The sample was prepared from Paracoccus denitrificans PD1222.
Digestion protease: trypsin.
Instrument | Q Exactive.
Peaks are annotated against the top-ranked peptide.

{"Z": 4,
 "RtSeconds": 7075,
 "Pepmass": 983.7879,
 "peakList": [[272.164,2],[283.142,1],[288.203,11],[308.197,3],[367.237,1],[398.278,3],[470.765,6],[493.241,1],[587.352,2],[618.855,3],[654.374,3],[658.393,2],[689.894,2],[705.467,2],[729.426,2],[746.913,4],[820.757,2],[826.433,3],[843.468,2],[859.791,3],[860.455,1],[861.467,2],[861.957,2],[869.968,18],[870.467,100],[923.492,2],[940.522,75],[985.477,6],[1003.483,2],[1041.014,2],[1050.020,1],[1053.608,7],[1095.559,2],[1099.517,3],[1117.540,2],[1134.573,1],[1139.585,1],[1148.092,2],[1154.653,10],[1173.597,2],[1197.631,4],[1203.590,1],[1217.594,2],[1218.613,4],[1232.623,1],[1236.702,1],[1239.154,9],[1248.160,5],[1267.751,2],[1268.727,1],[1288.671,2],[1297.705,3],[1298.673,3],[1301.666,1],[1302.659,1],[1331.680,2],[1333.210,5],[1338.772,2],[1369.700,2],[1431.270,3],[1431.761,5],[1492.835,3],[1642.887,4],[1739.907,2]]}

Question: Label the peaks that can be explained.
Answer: 288.203 -> y2; 587.352 -> y5; 658.393 -> y6; 729.426 -> y7; 843.468 -> y8; 940.522 -> y9; 470.765 -> y9++; 1053.608 -> y10; 1154.653 -> y11; 1267.751 -> y12; 1338.772 -> y13; 398.278 -> b4; 705.467 -> b7; 1236.702 -> b12; 618.855 -> b12++; 654.374 -> b13++; 689.894 -> b14++; 1492.835 -> b15; 746.913 -> b15++; 1148.092 -> b23++; 1197.631 -> b24++; 1248.160 -> b25++; 1333.210 -> b27++; 923.492 -> y9-NH3; 1139.585 -> b23-NH3++; 1239.154 -> b25-H2O++; 1288.671 -> b26-H2O++; 1431.270 -> b29-H2O++; 1431.761 -> b29-NH3++; 272.164 -> int TVA; 283.142 -> int ANP; 308.197 -> int PPL

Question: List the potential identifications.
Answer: LVGKPPLPDTFAAANPPHPASDTVTVALTIPNAALADLR
Estimated probability: 99%